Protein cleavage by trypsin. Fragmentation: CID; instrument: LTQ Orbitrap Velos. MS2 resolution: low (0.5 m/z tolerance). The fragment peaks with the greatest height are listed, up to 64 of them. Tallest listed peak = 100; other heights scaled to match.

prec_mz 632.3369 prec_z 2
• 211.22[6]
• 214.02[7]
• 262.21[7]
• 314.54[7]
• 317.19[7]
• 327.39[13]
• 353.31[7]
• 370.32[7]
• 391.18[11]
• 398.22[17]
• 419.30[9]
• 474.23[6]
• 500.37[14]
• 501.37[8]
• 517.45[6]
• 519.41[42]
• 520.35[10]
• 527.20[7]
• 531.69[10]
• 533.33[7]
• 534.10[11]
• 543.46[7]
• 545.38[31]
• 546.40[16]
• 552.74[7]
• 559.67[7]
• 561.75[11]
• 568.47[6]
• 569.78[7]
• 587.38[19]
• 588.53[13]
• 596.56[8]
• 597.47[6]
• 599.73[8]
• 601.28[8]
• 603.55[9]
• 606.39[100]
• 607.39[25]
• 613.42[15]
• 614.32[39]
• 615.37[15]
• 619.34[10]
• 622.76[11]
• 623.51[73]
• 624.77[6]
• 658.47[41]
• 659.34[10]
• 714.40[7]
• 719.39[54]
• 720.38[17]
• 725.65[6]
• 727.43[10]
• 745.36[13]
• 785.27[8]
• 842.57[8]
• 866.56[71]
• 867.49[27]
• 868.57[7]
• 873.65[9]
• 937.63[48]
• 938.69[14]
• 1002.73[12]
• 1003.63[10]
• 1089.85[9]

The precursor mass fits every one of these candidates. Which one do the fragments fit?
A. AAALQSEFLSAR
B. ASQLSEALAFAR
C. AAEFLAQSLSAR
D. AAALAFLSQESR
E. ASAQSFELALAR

D
b and y ions matched to peaks: 6 for A, 2 for B, 6 for C, 18 for D and 4 for E.

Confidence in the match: 99%
What each peak is: y(2) = 262.21, y(3) = 391.18, y(4) = 519.41, y(5) = 606.39, y(6) = 719.39, y(7) = 866.56, y(8) = 937.63, b(3) = 214.02, b(4) = 327.39, b(5) = 398.22, b(6) = 545.38, b(7) = 658.47, b(8) = 745.36, b(9) = 873.65, b(10) = 1002.73, b(11) = 1089.85, b(8)-H2O = 727.43, a(5) = 370.32, p-H2O++ = 623.51, y(4) isotope = 520.35, y(5) isotope = 607.39, b(7) isotope = 659.34, y(6) isotope = 720.38, y(7) isotope = 867.49, y(8) isotope = 938.69